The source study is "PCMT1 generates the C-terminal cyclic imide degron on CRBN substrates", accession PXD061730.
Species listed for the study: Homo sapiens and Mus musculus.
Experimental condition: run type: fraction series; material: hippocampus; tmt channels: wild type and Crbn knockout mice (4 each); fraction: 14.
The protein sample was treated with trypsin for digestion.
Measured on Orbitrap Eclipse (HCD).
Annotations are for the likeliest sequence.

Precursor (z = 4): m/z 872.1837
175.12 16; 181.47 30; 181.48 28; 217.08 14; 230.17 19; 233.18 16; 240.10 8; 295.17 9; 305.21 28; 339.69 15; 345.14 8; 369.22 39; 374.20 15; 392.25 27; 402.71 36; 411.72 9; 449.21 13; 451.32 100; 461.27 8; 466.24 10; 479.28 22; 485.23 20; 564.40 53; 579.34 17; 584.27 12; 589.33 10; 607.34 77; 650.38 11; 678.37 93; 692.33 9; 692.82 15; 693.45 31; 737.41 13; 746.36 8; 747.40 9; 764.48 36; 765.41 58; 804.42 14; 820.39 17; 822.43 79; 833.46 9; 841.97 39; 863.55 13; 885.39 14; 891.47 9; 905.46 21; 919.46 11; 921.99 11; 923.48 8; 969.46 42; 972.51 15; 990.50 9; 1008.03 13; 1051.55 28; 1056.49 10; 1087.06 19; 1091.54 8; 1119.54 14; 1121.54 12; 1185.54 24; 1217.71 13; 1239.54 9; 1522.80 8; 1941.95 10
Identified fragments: {"y1+ +K[+304.2071]": 451.32, "y2+ +L": 564.40, "y3+ +E": 693.45, "y4+ +A": 764.48, "y5+ +V": 863.55, "y8+ +PEQ": 1217.71, "y12++": 841.97, "y13++ +C[+57.0215]": 921.99, "y14++ +T": 972.51, "y15++ +A": 1008.03, "y16++ +S": 1051.55, "y17++ +A": 1087.06, "b1+ +[+304.2071]-S": 392.25, "b2+ +S": 479.28, "b3+ +Q": 607.34, "b4+ +A": 678.37, "b5+ +S": 765.41, "b6+ +G": 822.43, "b7+ +M[+15.9949]": 969.46, "b8+ +S": 1056.49, "b9+ +E": 1185.54, "y12-NH3++": 833.46, "b2-H2O+": 461.27, "b3-H2O+": 589.33, "b5-H2O+": 747.40, "b6-H2O+": 804.42, "b7-CH4SO+": 905.46, "b9-CH4SO+": 1121.54, "b21-NH3++": 1239.54, "a3+": 579.34, "a4+": 650.38, "a5+": 737.41, "SE internal": 217.08, "SEQ internal": 345.14, "PPRD internal": 466.24, "PPRDPE internal": 692.33, "tag ion": 305.21}
Peptide: [+304.2071]-SSQASGM[+15.9949]SEQASATC[+57.0215]PPRDPEQVAELK[+304.2071]
Confidence: 99%
Modifications: a TMTpro tag on the N-terminus, oxidation on M7, carbamidomethylation on C15 and a TMTpro tag on K27 | Theoretical neutral mass: 3484.7059 Da | Precursor error: -0.1 ppm | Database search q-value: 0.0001 | Protein: General vesicular transport factor p115 (Uso1, Q9Z1Z0) | Organism: Mus musculus